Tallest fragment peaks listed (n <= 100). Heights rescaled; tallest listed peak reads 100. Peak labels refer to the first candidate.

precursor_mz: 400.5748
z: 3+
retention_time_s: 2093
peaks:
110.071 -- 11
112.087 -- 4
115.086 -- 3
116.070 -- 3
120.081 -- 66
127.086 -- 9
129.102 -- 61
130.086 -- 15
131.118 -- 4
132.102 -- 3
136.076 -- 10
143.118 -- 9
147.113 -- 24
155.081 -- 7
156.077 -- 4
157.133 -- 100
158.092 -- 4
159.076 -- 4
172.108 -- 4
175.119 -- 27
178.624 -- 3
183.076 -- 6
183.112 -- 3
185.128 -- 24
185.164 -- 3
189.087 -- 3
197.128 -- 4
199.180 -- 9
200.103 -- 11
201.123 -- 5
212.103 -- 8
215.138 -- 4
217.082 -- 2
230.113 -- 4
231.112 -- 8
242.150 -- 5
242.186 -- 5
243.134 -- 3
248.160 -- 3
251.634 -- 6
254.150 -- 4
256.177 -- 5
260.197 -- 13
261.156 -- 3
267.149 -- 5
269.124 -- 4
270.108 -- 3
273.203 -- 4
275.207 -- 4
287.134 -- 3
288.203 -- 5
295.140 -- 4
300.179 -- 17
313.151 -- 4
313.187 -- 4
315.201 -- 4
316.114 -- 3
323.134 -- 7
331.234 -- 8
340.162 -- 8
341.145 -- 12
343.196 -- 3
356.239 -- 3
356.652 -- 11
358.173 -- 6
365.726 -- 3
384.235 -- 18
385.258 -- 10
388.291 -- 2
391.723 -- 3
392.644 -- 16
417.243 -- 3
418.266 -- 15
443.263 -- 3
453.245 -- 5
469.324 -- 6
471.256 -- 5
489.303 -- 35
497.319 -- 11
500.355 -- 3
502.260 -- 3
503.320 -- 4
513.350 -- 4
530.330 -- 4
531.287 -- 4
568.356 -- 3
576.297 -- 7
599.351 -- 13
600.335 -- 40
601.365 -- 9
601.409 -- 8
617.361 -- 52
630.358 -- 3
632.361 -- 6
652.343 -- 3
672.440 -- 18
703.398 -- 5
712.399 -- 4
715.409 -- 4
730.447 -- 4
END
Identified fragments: 147.113 [y1] | 275.207 [y2] | 388.291 [y3] | 503.320 [y4] | 632.361 [y5] | 703.398 [y6] | 256.177 [b2] | 384.235 [b3] | 497.319 [b4] | 568.356 [b5] | 129.102 [y1-H2O] | 130.086 [y1-NH3] | 343.196 [y6-H2O 2+] | 120.081 [b2-NH3 2+] | 356.239 [a3] | 469.324 [a4] | 112.087 [imm R-NH3]
Matches:
#1 RVQLAEDLKK (very high, 99%)
PTMs: none; Molecular formula: C52H94N16O16; Calculated mass: 1198.7034 Da; Protein match: Dynamin-like GTPase OPA1, mitochondrial (OPA1, A0A3Q1LJL3); Position in protein: 1003-1012; Order taken from the database: R1-V2

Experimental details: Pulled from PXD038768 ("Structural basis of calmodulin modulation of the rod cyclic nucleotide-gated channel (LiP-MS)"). The origin of the sample is Bos taurus. The sample: material: rod outer segment membranes. Digestion of the proteins employed trypsin. The measurements used Orbitrap Exploris 480 as the mass spectrometer and HCD for fragmentation.